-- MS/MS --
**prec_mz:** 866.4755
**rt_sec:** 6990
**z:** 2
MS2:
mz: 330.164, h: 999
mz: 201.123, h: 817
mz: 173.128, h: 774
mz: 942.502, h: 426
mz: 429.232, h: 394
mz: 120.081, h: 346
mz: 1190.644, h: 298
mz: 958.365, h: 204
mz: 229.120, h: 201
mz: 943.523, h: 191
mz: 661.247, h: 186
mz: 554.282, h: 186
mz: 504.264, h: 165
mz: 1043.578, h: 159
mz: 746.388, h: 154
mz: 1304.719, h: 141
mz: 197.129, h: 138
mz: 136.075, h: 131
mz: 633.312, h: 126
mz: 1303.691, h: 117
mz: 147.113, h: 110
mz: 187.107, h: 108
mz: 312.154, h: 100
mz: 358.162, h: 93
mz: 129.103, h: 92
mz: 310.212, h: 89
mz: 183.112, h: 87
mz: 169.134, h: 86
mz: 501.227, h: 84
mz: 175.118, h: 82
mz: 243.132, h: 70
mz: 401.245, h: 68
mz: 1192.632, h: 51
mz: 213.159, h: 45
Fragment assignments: 147.11: y1, 504.26: y4, 633.31: y5, 746.39: y6, 942.50: y8, 1043.58: y9, 1190.64: y10, 1303.69: y11, 201.12: b2, 330.16: b3, 429.23: b4, 129.10: y1-H2O, 183.11: b2-H2O, 312.15: b3-H2O, 173.13: a2, 169.13: PV-CO internal, 197.13: PV internal, 213.16: VI internal, 243.13: LE internal, 310.21: PVI internal, 358.16: IED internal, 554.28: PVIED internal, 120.08: imm F
Peptide: SLEVIFTPVIEDIEK
ID confidence: very strong
Modified residues: none
Calculated monoisotopic mass: 1730.9342 Da
Precursor mass error: +1.3 ppm
Share of listed intensity explained: 80%
Cleavages seen: 10 of 14
Protein match: Vascular cell adhesion protein 1 (Vcam1, P29534)
Position in protein: 177-191
Precursor neutral mass: 1730.936 Da
Order not fixed by the main ion series: S1-L2, P8-V9, D12-E14

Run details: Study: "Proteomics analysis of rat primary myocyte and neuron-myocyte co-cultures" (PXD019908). The sample is from Rattus norvegicus. Sample conditions: material: neonatal cardiomyocyte and sympathetic neuron co-culture cells; treatment: co-culture with sympathetic stellate neurons. Digestion of the proteins employed trypsin. These spectra were measured on Q Exactive.